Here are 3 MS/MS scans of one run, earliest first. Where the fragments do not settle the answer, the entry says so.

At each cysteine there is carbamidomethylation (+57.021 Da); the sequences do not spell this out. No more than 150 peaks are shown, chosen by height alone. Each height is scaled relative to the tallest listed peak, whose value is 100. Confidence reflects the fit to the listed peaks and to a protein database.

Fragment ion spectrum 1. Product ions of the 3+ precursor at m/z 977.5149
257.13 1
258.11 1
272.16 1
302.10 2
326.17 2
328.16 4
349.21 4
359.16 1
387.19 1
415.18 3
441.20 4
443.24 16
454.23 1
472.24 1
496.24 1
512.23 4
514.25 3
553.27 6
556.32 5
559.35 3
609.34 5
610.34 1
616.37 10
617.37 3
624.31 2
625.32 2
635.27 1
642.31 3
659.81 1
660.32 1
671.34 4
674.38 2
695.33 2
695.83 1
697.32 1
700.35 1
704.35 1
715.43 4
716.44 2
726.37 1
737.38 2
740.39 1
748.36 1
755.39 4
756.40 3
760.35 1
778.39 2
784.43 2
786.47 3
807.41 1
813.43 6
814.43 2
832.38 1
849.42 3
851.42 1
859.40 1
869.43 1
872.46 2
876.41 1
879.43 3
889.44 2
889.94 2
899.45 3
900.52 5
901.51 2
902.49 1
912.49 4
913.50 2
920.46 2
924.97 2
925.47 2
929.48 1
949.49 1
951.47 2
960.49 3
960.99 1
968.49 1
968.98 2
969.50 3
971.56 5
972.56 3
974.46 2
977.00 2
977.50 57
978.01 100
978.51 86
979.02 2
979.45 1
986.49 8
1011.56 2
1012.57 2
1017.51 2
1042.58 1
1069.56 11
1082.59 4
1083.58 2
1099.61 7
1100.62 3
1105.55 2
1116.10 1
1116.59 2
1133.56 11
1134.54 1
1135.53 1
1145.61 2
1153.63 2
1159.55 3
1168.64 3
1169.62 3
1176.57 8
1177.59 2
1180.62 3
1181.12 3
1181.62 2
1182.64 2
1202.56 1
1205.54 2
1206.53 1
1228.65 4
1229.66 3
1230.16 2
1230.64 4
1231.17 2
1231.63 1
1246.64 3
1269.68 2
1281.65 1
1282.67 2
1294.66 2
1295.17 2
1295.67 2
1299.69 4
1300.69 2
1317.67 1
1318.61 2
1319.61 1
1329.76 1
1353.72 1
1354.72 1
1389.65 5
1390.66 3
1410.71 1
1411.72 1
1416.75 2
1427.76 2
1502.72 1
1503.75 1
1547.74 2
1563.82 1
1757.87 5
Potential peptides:
1. LGTAEVESALVAHEAVAEAAVVGFPHDLK - high, 90%
Modifications: none; Formula: C131H208N34O42
Fragment assignments: 813.43: y7, 609.34: y5, 912.49: y8, 1082.59: y10, 1180.62: y23++, 960.49: b20++, 1181.12: y23++ isotope, 913.50: y8 isotope, 1011.56: y9, 1269.68: b26-H2O++, 925.47: b19++ isotope, 1116.59: y22++ isotope, 1282.67: y12, 924.97: b19++, 1181.62: y23++ 2nd isotope, 1294.66: y25++, 1295.17: y25++ isotope, 1295.67: y25++ 2nd isotope, 1153.63: y11, 889.44: b18++, 1012.57: y9 isotope, 951.47: b20-H2O++, 814.43: y7 isotope, 889.94: b18++ isotope, 272.16: b3, 1353.72: y13, 1116.10: y22++, 960.99: b20++ isotope, 704.35: b14++, 472.24: b5, 1354.72: y13 isotope, 700.35: b7, 454.23: b5-H2O, 610.34: y5 isotope
Further peaks fit a co-eluting peptide: AQQPQPQAANAAPLDDALFSDLDLPGNR, charge 3, m/z 978.48; its peaks: 328.16: b3, 443.24: y4, 553.27: b5, 556.32: y5, 671.34: y6, 778.39: b7, 784.43: y7, 849.42: b8, 899.45: y8, 920.46: b9, 986.49: y9, 1133.56: y10, 1176.57: b12, 1246.64: y11, 1317.67: y12, 1757.87: y16

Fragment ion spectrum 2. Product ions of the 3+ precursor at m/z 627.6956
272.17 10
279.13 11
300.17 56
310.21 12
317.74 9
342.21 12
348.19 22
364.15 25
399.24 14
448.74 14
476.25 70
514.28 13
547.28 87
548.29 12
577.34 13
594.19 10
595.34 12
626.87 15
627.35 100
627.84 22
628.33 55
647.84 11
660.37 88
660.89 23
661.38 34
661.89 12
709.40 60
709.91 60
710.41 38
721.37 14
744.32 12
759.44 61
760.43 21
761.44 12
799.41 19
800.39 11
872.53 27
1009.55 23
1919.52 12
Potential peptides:
1. EAVVTLEGPLLVLAGAGSGK - low, 45%
2. EAVVTIEGPLLVLAGAGSGK - low, 45%
Fragment assignments (best match): 660.37: y8, 547.28: y7, 476.25: y6, 759.44: y9, 661.38: y8 isotope, 872.53: y10, 1009.55: b10, 348.19: y4, 799.41: b8, 548.29: y7 isotope, 595.34: b6-H2O

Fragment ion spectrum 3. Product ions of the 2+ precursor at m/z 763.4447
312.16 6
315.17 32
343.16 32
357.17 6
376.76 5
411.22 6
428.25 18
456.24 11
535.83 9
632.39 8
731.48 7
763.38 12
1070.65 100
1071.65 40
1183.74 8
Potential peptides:
1. AGDVIPEIVSVVLSK - high, 90%
Modifications: none; Formula: C69H120N16O22
Fragment assignments: 1070.65: y10, 1071.65: y10 isotope, 315.17: a4, 343.16: b4, 428.25: a5, 456.24: b5, 535.83: y10++, 1183.74: y11, 632.39: y6, 731.48: y7

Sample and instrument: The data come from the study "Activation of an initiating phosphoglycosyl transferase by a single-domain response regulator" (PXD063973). The sample was taken from Myxococcus xanthus DK 1622. Sample conditions: strain: DK1622 background; material: cells. The digesting enzyme was trypsin. Spectra from Orbitrap Exploris 480, fragmentation method HCD.